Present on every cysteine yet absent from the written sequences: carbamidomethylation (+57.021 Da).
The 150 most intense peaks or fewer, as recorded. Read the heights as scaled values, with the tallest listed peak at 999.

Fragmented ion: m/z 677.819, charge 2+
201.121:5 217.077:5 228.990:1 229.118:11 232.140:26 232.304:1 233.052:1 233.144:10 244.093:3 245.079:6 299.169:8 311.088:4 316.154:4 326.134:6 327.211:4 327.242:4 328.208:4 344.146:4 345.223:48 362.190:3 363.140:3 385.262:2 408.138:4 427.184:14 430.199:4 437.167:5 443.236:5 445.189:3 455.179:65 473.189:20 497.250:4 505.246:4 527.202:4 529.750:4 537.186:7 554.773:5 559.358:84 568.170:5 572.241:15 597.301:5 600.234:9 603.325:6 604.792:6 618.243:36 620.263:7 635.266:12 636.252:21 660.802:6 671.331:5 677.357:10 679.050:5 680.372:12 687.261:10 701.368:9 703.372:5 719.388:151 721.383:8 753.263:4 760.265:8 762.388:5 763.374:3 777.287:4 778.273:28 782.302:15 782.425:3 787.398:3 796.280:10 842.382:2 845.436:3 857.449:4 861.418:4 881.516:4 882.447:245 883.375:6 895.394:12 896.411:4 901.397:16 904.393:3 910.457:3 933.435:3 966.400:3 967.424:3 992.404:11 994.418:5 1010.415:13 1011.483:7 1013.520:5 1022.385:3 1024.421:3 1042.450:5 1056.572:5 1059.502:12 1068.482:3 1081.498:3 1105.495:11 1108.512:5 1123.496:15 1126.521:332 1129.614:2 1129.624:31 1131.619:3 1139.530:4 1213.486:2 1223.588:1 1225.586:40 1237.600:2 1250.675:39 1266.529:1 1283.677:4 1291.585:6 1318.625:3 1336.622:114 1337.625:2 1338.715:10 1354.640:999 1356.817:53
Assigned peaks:
1126.521 y8
882.447 y6
719.388 y5
559.358 y4
455.179 b4-H2O
345.223 y3
1225.586 y9
618.243 b5-H2O
778.273 b6-H2O
232.140 y2
636.252 b5
473.189 b4
1123.496 b8
1010.415 b7
992.404 b7-H2O
229.118 b2
1105.495 b8-H2O
796.280 b6
233.144 y2 isotope
1011.483 y7
604.792 y9-NH3(2+)
326.134 b3-H2O
1108.512 y8-H2O
568.170 int. DEYC
201.121 a2
497.250 y7-H2O(2+)
408.138 int. DEY
316.154 a3
327.211 y3-H2O
344.146 b3
445.189 a4
Peptide candidates:
* EVDEYCK(+86.04)IGR: 0.90
Elemental formula: C57H91N15O21S | Theoretical neutral mass: 1353.6235 Da | Bond coverage: 8 of 9 | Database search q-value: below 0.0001 | Protein match: Sorbitol dehydrogenase (Sord, Q64442) | Location: 101-110 | Protein's organism: Mus musculus | Observed mass: 1353.623 Da | Order not fixed by the main ion series: G9-R10

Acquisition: Sample source (organism): Mus musculus. Experimental condition: material: kidney. The proteins were cleaved with trypsin. These spectra were measured on timsTOF Pro. Fragment m/z values are singly charged equivalents where a charge could be assigned, and as recorded otherwise.